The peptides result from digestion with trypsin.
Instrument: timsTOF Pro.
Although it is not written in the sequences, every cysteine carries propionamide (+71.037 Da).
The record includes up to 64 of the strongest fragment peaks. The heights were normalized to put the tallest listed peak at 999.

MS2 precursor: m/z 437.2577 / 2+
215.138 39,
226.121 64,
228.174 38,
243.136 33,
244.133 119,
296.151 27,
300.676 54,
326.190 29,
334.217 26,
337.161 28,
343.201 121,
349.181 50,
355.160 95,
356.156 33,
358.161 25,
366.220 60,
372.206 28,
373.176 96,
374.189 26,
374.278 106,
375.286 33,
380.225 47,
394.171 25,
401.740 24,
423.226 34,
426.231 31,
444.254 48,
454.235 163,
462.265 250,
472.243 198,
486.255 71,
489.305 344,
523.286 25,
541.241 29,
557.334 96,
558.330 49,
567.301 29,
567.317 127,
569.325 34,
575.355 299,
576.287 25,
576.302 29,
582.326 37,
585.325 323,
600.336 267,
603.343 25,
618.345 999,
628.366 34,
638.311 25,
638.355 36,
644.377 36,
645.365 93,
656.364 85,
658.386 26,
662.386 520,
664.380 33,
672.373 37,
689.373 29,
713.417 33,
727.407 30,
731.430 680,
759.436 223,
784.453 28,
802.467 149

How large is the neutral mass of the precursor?
Take the m/z, subtract 1.00728, multiply what remains by 2, and you get 872.501 Da.

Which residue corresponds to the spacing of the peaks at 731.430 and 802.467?
The residue mass of alanine (A) is 71.037, which matches the gap of 71.037.

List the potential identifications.
1. AALEDKVK (very high, 99%)

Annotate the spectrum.
215.138 → internal LE-CO
228.174 → a3+
243.136 → internal LE
244.133 → internal DK
300.676 → y5-H2O++
343.201 → internal DKV
355.160 → internal EDK-H2O
358.161 → internal LED
366.220 → y6++
373.176 → internal EDK
374.278 → y3+
401.740 → y7++
472.243 → internal EDKV
486.255 → internal LEDK
489.305 → y4+
600.336 → y5-H2O+
618.345 → y5+
713.417 → y6-H2O+
727.407 → b7+
731.430 → y6+
784.453 → y7-H2O+
802.467 → y7+

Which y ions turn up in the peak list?
y3, y4, y5, y6 and y7.

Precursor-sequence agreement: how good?
Error +4.7 ppm vs. calculated m/z 437.2556.

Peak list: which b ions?
b7.

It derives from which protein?
Spectrin alpha chain, non-erythrocytic 1 (SPTAN1, Q13813), residues 305 to 312.